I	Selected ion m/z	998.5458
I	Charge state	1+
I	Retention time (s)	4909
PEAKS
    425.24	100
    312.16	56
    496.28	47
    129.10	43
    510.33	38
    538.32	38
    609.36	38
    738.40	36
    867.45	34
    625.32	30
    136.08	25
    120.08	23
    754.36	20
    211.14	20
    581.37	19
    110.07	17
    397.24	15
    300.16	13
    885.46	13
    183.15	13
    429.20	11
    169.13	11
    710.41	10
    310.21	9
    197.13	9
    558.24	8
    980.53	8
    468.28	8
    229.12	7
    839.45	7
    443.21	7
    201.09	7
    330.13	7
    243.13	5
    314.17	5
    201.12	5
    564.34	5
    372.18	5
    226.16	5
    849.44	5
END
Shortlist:
1. LPVDLAEEL - 90%
Monoisotopic mass: 997.5332 Da
Mass error: +5.4 ppm
Bond coverage: 8 of 8
From protein: Cyclin-dependent kinase inhibitor 2A (CDKN2A, P42771)
Protein positions: 113-121
Precursor neutral mass: 997.539 Da
Fragment assignments: {"169.13": "PV-CO internal", "183.15": "a2", "197.13": "PV internal", "201.09": "AE internal", "201.12": "DL-CO internal", "211.14": "b2", "229.12": "DL internal", "243.13": "y2-H2O", "300.16": "DLA internal", "310.21": "b3", "312.16": "PVD internal", "314.17": "LAE internal", "330.13": "AEE internal", "372.18": "y3-H2O", "397.24": "a4", "425.24": "b4", "429.20": "DLAE internal", "443.21": "y4-H2O", "496.28": "PVDLA internal", "510.33": "a5", "538.32": "b5", "581.37": "a6", "609.36": "b6", "625.32": "PVDLAE internal", "710.41": "a7", "738.40": "b7", "839.45": "a8", "849.44": "b8-H2O", "867.45": "b8", "885.46": "y8", "980.53": "prec-H2O"}

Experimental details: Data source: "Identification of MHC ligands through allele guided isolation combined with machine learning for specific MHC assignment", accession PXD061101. Sample source (organism): Homo sapiens. Recorded for this sample: strain: LP-1; material: cell line MHC class I immunopeptides; extract: sequential acetonitrile elution (mix). Data were acquired on peptides that had not been treated with a protease. Fragmentation by HCD; spectra measured on Q Exactive.